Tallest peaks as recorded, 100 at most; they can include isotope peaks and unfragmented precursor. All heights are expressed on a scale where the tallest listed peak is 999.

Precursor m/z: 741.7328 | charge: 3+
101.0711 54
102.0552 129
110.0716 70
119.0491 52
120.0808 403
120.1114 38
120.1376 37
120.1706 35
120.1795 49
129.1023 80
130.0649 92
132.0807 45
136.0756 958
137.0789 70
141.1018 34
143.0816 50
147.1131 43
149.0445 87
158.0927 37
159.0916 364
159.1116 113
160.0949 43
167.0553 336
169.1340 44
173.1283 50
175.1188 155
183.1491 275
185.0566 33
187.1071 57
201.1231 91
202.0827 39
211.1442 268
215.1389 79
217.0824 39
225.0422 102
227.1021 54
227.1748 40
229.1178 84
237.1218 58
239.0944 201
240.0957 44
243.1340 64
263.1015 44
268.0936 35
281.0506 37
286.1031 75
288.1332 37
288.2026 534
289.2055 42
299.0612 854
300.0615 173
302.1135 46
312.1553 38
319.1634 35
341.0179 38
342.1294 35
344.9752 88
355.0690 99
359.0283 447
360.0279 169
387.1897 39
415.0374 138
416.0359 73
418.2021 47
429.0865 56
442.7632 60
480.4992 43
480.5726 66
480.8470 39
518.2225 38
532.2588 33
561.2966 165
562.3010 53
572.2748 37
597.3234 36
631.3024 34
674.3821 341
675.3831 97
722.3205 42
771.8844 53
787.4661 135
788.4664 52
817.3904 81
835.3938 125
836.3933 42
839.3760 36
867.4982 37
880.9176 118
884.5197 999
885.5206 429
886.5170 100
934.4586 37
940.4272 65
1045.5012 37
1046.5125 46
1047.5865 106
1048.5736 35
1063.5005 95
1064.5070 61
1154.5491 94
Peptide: LTSM(ox)SLWVELYPIISADLR
How sure: secure, 99%
Mods: oxidation on M4; Theoretical neutral mass: 2222.1657 Da; Precursor mass error: +4.9 ppm; Explained intensity: 52%; Protein: LD24714p (Prp40, Q9VQK5); Location: 463-481; Neutral mass: 2222.177 Da
Marked peaks:
102.06: immonium E
136.08: immonium Y
137.08: immonium Y+i
158.09: y1-NH3
159.09: immonium W
160.09: immonium W+i
173.13: int. SL-CO
175.12: y1
183.15: int. PI-CO
201.12: int. SL
211.14: int. PI
215.14: b2
227.17: int. II
229.12: int. VE
243.13: int. EL
288.20: y2
289.21: y2+i
387.19: int. ISAD
442.76: y8²⁺
518.22: b5-H2O
561.30: y5
562.30: y5+i
597.32: int. PIISAD
674.38: y6
675.38: y6+i
787.47: y7
788.47: y7+i
817.39: b7-H2O
835.39: b7
836.39: b7+i
867.50: y8-NH3
884.52: y8
885.52: y8+i
886.52: y8+2i
1045.50: b9-H2O
1046.51: b9-H2O+i
1047.59: y9

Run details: The sample is from Drosophila melanogaster. Cleaved with trypsin. Peptides were fragmented with HCD and the spectra were recorded on Q Exactive.